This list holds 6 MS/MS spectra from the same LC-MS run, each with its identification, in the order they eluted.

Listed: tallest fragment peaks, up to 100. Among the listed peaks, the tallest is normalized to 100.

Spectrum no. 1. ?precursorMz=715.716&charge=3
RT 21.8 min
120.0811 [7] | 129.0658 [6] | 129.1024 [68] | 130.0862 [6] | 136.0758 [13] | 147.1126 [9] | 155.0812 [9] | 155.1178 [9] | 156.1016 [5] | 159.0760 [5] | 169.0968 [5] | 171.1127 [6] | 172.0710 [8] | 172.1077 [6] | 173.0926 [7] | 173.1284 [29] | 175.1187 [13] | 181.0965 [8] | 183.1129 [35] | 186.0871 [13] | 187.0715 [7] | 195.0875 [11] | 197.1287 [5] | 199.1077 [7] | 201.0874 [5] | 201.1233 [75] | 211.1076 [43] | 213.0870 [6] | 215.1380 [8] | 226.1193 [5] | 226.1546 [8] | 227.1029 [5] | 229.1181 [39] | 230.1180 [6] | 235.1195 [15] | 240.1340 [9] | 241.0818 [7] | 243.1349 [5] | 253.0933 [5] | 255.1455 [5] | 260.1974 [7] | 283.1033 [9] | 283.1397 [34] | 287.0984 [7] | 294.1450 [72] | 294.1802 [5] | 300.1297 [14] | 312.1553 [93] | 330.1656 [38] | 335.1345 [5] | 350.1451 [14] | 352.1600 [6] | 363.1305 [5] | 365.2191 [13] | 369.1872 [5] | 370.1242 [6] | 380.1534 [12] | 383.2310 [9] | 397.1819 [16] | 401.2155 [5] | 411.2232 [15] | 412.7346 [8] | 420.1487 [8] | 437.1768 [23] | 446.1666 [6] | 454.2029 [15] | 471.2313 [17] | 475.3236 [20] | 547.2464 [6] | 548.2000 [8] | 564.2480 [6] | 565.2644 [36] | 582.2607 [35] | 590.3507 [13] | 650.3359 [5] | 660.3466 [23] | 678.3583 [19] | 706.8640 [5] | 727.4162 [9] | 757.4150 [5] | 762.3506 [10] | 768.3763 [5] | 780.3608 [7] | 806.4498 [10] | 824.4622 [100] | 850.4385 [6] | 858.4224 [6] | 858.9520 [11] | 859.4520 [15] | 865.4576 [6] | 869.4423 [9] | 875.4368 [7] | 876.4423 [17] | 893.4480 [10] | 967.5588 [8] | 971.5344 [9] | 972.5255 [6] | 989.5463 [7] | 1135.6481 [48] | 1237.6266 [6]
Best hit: EVTVPGQNGQPTIPHDSKIK, 99%
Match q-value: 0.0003
Termini: one end was not made by the enzyme
Marked peaks: 129.1024 y1-H2O, 130.0862 y1-NH3, 147.1126 y1, 201.1233 a2, 211.1076 b2-H2O, 229.1181 b2, 260.1974 y2, 283.1397 PGQ internal, 300.1297 GQN internal, 312.1553 b3-H2O, 330.1656 b3, 350.1451 PHD internal, 397.1819 PGQN internal, 411.2232 b4-H2O, 412.7346 y7++, 437.1768 PHDS internal, 454.2029 PGQNG internal, 475.3236 y4, 582.2607 PGQNGQ internal, 590.3507 y5, 678.3583 PHDSKI internal, 727.4162 y6, 806.4498 y7-H2O, 824.4622 y7, 850.4385 y16-NH3++, 858.9520 y16++, 859.4520 y16++ M+1, 1135.6481 y10

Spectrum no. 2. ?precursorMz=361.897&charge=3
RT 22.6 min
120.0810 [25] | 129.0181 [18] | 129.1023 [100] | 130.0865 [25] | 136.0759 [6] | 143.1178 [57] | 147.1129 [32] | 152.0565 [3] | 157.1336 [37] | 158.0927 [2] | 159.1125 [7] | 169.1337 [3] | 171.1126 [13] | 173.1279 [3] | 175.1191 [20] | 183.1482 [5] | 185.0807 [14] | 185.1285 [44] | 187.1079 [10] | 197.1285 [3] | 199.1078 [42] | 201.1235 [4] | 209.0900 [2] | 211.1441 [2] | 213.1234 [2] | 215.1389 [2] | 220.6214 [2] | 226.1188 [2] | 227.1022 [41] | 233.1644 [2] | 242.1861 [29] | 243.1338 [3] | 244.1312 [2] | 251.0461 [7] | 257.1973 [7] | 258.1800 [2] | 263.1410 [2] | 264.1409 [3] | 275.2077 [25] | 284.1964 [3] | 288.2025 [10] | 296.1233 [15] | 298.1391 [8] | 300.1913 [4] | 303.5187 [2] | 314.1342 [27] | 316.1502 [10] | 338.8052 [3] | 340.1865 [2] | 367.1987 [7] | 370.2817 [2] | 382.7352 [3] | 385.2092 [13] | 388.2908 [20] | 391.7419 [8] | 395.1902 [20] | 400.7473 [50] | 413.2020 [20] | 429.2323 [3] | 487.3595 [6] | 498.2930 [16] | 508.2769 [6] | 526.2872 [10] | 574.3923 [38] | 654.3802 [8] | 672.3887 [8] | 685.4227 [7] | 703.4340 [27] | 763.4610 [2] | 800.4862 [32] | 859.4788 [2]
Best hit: IAVPESVLKK, 99%
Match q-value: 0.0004
Termini: one end was not made by the enzyme
Marked peaks: 129.1023 y1-H2O, 130.0865 y1-NH3, 147.1129 y1, 157.1336 a2, 185.1285 b2, 257.1973 y2-H2O, 258.1800 y2-NH3, 275.2077 y2, 284.1964 b3, 296.1233 PES-H2O internal, 298.1391 ESV-H2O internal, 300.1913 SVL internal, 314.1342 PES internal, 316.1502 ESV internal, 370.2817 y3-H2O, 388.2908 y3, 391.7419 y7-H2O++, 400.7473 y7++, 413.2020 VPES internal, 429.2323 ESVL internal, 487.3595 y4, 526.2872 PESVL internal, 574.3923 y5, 654.3802 PESVLK internal, 685.4227 y6-H2O, 703.4340 y6, 800.4862 y7

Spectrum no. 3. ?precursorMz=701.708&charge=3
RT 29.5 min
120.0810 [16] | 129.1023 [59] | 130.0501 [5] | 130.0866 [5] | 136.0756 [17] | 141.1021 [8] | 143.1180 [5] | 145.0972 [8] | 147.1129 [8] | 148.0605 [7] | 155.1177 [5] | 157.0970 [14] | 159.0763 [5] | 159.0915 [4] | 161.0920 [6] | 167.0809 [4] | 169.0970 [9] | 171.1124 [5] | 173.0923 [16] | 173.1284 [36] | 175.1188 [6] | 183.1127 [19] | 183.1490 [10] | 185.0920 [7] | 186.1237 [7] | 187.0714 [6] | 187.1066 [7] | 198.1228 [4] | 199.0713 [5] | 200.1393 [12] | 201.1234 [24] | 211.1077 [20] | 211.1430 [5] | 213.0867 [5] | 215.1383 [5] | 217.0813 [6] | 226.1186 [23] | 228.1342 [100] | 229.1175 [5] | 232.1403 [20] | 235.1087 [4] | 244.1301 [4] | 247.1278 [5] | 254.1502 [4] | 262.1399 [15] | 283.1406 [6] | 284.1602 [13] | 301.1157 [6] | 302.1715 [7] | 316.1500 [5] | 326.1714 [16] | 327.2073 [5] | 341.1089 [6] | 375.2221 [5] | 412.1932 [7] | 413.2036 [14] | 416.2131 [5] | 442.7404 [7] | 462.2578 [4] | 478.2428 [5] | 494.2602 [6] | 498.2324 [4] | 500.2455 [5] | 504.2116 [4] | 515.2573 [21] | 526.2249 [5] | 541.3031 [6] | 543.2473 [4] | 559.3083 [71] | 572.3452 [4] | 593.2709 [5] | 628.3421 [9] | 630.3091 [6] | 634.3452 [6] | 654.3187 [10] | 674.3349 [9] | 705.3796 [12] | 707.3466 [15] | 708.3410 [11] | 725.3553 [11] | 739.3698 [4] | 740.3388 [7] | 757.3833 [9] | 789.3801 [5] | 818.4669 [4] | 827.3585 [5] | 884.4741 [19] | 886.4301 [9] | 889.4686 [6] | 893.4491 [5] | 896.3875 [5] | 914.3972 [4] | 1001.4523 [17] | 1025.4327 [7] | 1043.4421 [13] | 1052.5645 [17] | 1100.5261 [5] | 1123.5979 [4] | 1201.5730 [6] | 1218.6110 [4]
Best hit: LNVPQGENKAPAPIDPSIDK, 99%
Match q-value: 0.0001
Termini: one end was not made by the enzyme
Marked peaks: 129.1023 y1-H2O, 130.0866 y1-NH3, 147.1129 y1, 200.1393 a2, 211.1077 b2-NH3, 228.1342 b2, 244.1301 y2-H2O, 262.1399 y2, 283.1406 PQG internal, 301.1157 GEN internal, 316.1500 SID internal, 326.1714 PID internal, 375.2221 y3, 413.2036 IDPS internal, 442.7404 y8++, 462.2578 y4, 494.2602 PAPID internal, 526.2249 PQGEN internal, 541.3031 y5-H2O, 559.3083 y5, 654.3187 PQGENK internal, 674.3349 y6, 884.4741 y8, 1052.5645 y10, 1123.5979 y11

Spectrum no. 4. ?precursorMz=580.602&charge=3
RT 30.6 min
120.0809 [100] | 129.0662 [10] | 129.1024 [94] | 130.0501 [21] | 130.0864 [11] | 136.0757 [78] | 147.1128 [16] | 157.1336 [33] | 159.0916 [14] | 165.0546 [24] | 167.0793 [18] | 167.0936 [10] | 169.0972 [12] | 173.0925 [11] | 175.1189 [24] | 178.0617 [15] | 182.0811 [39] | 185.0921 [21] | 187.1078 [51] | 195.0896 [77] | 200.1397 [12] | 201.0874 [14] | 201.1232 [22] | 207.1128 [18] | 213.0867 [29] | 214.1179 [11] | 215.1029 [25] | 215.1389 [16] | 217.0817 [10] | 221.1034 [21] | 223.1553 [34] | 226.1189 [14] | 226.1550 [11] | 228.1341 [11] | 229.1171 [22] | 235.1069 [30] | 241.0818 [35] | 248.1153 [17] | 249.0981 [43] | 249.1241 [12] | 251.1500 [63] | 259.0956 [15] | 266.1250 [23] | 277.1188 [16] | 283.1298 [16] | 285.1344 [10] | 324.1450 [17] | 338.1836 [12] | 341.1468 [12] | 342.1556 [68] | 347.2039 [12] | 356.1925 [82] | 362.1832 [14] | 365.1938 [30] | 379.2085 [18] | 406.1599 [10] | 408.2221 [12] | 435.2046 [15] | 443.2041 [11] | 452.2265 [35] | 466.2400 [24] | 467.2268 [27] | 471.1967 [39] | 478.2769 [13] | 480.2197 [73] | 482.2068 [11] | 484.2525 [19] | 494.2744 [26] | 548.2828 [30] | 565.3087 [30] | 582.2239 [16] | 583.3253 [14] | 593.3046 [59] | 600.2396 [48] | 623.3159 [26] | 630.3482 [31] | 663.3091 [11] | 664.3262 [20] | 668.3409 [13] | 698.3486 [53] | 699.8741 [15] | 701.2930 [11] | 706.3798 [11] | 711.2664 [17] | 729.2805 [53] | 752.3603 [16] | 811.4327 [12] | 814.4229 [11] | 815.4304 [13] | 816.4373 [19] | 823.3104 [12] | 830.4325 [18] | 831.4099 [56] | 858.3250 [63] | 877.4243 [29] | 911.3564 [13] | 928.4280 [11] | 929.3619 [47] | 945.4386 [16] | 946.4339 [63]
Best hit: GHFEEEEAIDVQHLS, 99%
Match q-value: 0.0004
Termini: one end was not made by the enzyme
Marked peaks: 120.0809 immonium F, 167.0936 a2, 195.0896 b2, 201.1232 y2-H2O, 324.1450 b3-H2O, 338.1836 y3-H2O, 342.1556 b3, 356.1925 y3, 365.1938 VQH internal, 379.2085 QHL internal, 406.1599 FEE internal, 443.2041 a4, 466.2400 y4-H2O, 467.2268 y4-NH3, 471.1967 b4, 478.2769 VQHL internal, 480.2197 DVQH internal, 484.2525 y4, 565.3087 y5-H2O, 582.2239 b5-H2O, 583.3253 y5, 600.2396 b5, 698.3486 y6, 701.2930 a6, 711.2664 b6-H2O, 729.2805 b6, 811.4327 y7, 858.3250 b7, 911.3564 b8-H2O, 929.3619 b8

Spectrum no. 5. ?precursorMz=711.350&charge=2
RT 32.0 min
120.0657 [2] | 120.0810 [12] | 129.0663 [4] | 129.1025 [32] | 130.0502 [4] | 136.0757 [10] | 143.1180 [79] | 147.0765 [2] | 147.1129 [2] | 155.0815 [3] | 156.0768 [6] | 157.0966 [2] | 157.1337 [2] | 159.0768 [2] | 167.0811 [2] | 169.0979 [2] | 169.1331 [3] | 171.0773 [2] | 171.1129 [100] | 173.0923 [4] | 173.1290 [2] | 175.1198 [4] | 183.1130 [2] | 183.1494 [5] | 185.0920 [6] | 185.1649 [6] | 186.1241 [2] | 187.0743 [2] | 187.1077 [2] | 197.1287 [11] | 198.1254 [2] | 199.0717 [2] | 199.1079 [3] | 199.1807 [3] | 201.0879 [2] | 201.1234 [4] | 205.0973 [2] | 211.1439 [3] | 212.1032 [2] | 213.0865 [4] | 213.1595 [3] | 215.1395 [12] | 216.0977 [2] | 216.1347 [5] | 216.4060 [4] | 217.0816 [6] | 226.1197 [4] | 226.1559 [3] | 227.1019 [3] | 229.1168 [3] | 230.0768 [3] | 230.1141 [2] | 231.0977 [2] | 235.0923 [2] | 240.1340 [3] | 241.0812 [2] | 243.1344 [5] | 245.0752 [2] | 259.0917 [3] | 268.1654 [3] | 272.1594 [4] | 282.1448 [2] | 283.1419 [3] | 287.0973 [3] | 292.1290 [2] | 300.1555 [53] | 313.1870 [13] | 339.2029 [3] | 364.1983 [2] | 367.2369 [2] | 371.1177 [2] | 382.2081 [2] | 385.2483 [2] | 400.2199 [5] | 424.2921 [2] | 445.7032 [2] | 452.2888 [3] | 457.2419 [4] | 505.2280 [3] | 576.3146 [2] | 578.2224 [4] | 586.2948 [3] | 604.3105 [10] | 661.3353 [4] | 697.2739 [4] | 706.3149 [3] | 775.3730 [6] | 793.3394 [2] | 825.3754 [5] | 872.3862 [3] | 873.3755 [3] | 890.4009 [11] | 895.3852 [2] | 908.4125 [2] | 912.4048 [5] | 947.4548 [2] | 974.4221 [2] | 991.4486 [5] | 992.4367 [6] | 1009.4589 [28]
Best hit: GLEIPSKSGFGNDT, 99%
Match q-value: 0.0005
Termini: one end was not made by the enzyme
Marked peaks: 120.0657 y1, 120.0810 immonium F, 143.1180 a2, 157.0966 PS-CO internal, 167.0811 PS-H2O internal, 171.1129 b2, 183.1494 IP-CO internal, 185.0920 PS internal, 198.1254 SK-H2O internal, 205.0973 GF internal, 211.1439 IP internal, 215.1395 LE-CO internal, 216.1347 SK internal, 217.0816 y2-H2O, 230.0768 ND internal, 235.0923 y2, 243.1344 LE internal, 272.1594 a3, 282.1448 b3-H2O, 287.0973 GND internal, 292.1290 SGF internal, 300.1555 b3, 313.1870 PSK internal, 400.2199 PSKS internal, 457.2419 PSKSG internal, 505.2280 y10++, 604.3105 PSKSGF internal, 697.2739 y7, 825.3754 y8, 895.3852 y9-NH3, 912.4048 y9, 991.4486 y10-H2O, 992.4367 y10-NH3, 1009.4589 y10

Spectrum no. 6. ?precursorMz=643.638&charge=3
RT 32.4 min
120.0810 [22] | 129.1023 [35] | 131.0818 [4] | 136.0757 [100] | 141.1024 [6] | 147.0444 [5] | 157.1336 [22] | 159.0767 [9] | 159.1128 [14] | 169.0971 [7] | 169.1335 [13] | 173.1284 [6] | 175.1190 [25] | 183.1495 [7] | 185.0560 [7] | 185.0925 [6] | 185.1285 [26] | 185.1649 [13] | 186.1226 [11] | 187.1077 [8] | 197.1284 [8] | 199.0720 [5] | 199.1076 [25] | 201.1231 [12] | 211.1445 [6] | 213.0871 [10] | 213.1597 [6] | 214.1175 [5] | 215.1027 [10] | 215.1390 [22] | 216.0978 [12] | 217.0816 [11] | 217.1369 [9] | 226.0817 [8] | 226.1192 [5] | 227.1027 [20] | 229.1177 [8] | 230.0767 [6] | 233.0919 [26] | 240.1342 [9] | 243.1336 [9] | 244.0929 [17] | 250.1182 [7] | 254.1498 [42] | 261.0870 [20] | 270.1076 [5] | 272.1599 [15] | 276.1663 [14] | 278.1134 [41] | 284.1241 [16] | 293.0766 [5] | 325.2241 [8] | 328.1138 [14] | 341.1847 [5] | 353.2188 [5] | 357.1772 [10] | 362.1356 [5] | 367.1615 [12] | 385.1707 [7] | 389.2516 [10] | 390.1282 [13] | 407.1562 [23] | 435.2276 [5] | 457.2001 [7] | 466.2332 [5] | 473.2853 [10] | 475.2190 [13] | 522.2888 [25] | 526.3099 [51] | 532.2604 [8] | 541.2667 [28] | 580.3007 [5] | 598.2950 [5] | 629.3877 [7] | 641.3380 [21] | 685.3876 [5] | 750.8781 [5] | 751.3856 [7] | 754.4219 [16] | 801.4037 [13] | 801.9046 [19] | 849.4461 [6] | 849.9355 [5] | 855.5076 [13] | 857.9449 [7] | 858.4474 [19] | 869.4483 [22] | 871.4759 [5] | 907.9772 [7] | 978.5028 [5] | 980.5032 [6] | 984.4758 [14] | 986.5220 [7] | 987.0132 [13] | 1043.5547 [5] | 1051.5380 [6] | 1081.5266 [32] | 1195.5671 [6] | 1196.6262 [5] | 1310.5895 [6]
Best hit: YNEIVDNPDDIDHITR, 99%
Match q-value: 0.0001
Termini: one end was not made by the enzyme
Marked peaks: 136.0757 immonium Y, 175.1190 y1, 186.1226 y3-H2O++, 250.1182 a2, 261.0870 b2-NH3, 276.1663 y2, 278.1134 b2, 328.1138 PDD internal, 357.1772 NEI internal, 389.2516 y3, 390.1282 b3-NH3, 407.1562 b3, 435.2276 y7++, 526.3099 y4, 532.2604 y9-H2O++, 541.2667 y9++, 598.2950 y10++, 641.3380 y5, 754.4219 y6, 869.4483 y7, 984.4758 y8, 1081.5266 y9, 1195.5671 y10, 1310.5895 y11

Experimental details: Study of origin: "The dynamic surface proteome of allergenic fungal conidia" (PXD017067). Conditions of this sample: organism: Alternaria alternata; material: resting conidia. Protein digestion was performed with trypsin. The measurements were made on Q Exactive.